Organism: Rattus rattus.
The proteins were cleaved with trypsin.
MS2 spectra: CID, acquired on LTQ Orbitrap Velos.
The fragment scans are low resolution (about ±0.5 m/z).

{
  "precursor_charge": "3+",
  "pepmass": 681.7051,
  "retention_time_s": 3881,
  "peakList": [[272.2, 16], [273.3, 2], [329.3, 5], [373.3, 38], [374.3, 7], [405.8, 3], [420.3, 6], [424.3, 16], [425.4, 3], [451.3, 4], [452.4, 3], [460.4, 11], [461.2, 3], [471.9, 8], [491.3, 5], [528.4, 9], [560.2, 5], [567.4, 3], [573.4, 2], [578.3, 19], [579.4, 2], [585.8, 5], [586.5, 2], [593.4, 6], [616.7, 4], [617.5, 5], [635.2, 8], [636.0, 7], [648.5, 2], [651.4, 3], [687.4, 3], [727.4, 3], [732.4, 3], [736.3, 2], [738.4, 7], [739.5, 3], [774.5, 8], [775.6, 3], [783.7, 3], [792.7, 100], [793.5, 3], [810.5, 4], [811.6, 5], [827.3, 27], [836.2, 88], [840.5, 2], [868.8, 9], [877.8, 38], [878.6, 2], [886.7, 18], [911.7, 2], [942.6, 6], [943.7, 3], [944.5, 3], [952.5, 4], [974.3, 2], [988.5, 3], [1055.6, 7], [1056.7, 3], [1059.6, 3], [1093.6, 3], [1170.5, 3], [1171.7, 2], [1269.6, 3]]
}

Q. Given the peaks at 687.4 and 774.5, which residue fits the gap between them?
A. With a residue mass of 87.0, serine (S) matches the gap of 87.1.

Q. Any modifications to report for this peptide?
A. Yes, namely an iTRAQ 8-plex tag on the N-terminus.

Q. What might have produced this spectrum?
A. [iTRAQ8plex]-DASPGPLIDVSNISTPR (prob. 0.99)

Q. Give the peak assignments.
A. 272.2 -> y2; 373.3 -> y3; 374.3 -> y3+i; 420.3 -> b1; 460.4 -> y4; 461.2 -> y4+i; 491.3 -> b2; 528.4 -> b8²⁺; 573.4 -> y5; 578.3 -> b3; 579.4 -> b3+i; 635.2 -> b10²⁺; 687.4 -> y6; 732.4 -> b5; 774.5 -> y7; 775.6 -> y7+i; 792.7 -> b13²⁺; 811.6 -> b6-H2O; 827.3 -> b14-H2O²⁺; 836.2 -> b14²⁺; 877.8 -> b15-H2O²⁺; 886.7 -> b15²⁺; 942.6 -> b7; 943.7 -> b7+i; 988.5 -> y9; 1055.6 -> b8; 1056.7 -> b8+i

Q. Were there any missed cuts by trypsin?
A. Count: 0.

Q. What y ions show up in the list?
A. y2, y3, y4, y5, y6, y7 and y9.

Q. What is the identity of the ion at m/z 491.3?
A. For m/z 491.3, the assignment is b2: the first 2 residues (DA), charge 1+.